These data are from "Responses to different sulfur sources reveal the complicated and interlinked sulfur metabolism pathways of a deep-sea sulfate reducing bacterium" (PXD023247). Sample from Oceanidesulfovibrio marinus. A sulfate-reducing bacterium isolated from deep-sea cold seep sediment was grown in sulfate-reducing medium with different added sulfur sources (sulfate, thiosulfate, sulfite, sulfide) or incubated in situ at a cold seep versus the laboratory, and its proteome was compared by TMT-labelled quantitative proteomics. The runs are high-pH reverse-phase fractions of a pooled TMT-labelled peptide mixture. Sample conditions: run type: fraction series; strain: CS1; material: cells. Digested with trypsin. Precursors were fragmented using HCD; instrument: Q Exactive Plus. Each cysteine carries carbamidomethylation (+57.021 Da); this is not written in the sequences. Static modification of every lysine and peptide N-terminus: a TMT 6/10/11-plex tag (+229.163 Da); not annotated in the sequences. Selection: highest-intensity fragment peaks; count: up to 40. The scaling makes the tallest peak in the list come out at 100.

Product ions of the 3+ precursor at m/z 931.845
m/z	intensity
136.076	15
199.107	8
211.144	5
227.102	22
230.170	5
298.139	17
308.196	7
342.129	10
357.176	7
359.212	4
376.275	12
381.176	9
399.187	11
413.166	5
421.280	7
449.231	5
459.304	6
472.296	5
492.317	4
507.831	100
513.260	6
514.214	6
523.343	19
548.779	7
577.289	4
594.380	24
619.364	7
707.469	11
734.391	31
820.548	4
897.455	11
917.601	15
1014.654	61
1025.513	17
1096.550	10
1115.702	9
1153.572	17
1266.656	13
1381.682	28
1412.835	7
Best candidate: ELFDYQAGIDPEATPPLLAFK, 99%
Modifications: only the fixed ones; Chemical formula: C126[13C]8H203N25[15N]2O37; Monoisotopic mass: 2792.5042 Da; Explained intensity: 94%; Bonds covered: 18 of 20; Protein's organism: Oceanidesulfovibrio marinus; Observed mass: 2792.513 Da; Order not fixed by the main ion series: P11-A13
Ion assignments:
y7++ 507.831
y7 1014.654
b4 734.391
b10 1381.682
y3 594.380
internal PE 227.102
y2 523.343
internal PEA 298.139
b6 1025.513
b8 1153.572
immonium Y 136.076
y6 917.601
b9 1266.656
y1 376.275
b5 897.455
y4 707.469
internal PEAT 399.187
b7 1096.550
internal DPE 342.129
y8 1115.702
internal TP 199.107
b3 619.364
internal PPLL 421.280
internal PPL 308.196
internal AGID 357.176
y11 1412.835
y6++ 459.304
b2 472.296
internal DPEA 413.166
internal PL 211.144
cleaved tag 230.170
internal PPLLA 492.317
y5 820.548
b1 359.212